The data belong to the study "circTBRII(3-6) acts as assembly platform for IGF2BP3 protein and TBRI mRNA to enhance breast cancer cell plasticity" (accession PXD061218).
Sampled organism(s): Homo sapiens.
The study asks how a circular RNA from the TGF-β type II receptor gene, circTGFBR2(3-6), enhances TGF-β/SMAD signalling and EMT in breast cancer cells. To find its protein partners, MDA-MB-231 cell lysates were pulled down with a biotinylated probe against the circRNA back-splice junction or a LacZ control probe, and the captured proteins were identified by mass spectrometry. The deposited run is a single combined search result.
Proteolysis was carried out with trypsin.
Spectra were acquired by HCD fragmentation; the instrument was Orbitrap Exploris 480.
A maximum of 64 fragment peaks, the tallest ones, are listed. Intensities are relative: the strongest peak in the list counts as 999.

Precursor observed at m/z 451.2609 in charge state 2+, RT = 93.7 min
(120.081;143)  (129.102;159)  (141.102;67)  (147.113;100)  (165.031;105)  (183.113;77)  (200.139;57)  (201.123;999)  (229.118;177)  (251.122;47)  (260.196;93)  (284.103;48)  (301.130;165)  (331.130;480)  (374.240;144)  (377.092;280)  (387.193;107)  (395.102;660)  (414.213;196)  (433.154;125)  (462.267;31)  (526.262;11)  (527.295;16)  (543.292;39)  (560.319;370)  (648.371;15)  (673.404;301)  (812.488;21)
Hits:
* LDIWNIK | 0.99
Monoisotopic mass: 900.5069 Da | Bond coverage: 5 of 6 | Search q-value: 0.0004 | Protein match: Nesprin-2 (SYNE2, Q8WXH0) | Position in protein: 502-508 | Species: Homo sapiens | Stretches of unproven order: L1-D2
Assigned peaks:
(120.081;143) [none]  (129.102;159) [y1-H2O+]  (141.102;67) [none]  (147.113;100) [y1+]  (165.031;105) [none]  (183.113;77) [none]  (200.139;57) [none]  (201.123;999) [a2+]  (229.118;177) [b2+]  (251.122;47) [none]  (260.196;93) [y2+]  (284.103;48) [none]  (301.130;165) [int. WN]  (331.130;480) [none]  (374.240;144) [y3+]  (377.092;280) [none]  (387.193;107) [none]  (395.102;660) [none]  (414.213;196) [int. IWN]  (433.154;125) [none]  (462.267;31) [none]  (526.262;11) [none]  (527.295;16) [int. IWNI]  (543.292;39) [y4-NH3+]  (560.319;370) [y4+]  (648.371;15) [none]  (673.404;301) [y5+]  (812.488;21) [none]